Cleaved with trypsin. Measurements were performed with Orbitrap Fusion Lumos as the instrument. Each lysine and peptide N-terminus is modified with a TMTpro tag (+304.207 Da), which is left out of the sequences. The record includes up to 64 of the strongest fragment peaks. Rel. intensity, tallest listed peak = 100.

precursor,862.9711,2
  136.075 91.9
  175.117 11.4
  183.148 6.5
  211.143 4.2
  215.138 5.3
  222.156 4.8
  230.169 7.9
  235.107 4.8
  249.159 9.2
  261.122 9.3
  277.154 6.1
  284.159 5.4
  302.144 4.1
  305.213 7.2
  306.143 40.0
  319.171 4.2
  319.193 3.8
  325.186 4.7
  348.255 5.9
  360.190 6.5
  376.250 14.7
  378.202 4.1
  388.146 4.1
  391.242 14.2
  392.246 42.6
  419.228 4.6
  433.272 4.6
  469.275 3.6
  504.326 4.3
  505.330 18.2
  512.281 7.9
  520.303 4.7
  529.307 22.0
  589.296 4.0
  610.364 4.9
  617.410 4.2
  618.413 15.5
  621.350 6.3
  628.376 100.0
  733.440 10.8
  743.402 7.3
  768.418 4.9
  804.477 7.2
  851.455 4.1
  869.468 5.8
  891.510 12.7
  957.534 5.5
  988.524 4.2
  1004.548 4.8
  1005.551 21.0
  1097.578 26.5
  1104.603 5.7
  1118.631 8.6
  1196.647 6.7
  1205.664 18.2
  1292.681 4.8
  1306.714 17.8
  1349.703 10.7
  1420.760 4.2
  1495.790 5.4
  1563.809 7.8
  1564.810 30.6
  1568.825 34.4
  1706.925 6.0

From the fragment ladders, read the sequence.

The precursor has m/z 862.9711 and charge 2+, which gives a neutral mass of 1723.928 Da.

y ions read from the C-terminal end; the starting point is water plus a proton (19.018):
y1 175.117: +156.099 = R
y3 319.171: +144.054 = a gap that could be G + S
y5 529.307: +210.136 = a gap that could be L/I + P
y6 628.376: +99.069 = V
y7 743.402: +115.026 = D
y9 957.534: +214.132 = a gap that could be L/I + T
y10 1104.603: +147.069 = F
y12 1292.681: +188.078 = a gap that could be G + M, or S + T
y13 1349.703: +57.022 = G
Step from the final y ion to the whole peptide (MH+): 375.23 = A with the terminal +304.21

b ions, from the N-terminus, starting at a proton (1.007):
b1 376.250: +375.243 = A with the terminal +304.21
b2 433.272: +57.022 = G
b3 520.303: +87.031 = S
b4 621.350: +101.047 = T
b5 768.418: +147.068 = F
b6 869.468: +101.050 = T
b8 1097.578: +228.110 = a gap that could be D + L/I, or E + V, or M + P
b9 1196.647: +99.069 = V

b 869.468 plus y 743.402 differs from the neutral mass plus two protons by 113.07 = L/I

These singly charged ions give only part of the sequence: AGSTFTLDV[210.136 Da][144.054 Da]R. L stands for leucine or isoleucine, which have the same mass.

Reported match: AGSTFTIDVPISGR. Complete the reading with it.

PI accounts for the 210.136 gap (calc. 210.137).
SG accounts for the 144.054 gap (calc. 144.053).
Its calculated mass is 1723.943 Da, and the precursor gives 1723.928.

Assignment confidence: 0.90
Annotation:
m/z 628.376: y6
m/z 1097.578: b8
m/z 529.307: y5
m/z 376.250: b1
m/z 175.117: y1
m/z 1349.703: y13
m/z 512.281: y5-NH3
m/z 743.402: y7
m/z 305.213: cleaved tag
m/z 1196.647: b9
m/z 621.350: b4
m/z 348.255: a1
m/z 869.468: b6
m/z 1104.603: y10
m/z 957.534: y9
m/z 610.364: y6-H2O
m/z 768.418: b5
m/z 1292.681: y12
m/z 520.303: b3
m/z 433.272: b2
m/z 319.171: y3
m/z 851.455: b6-H2O
m/z 302.144: y3-NH3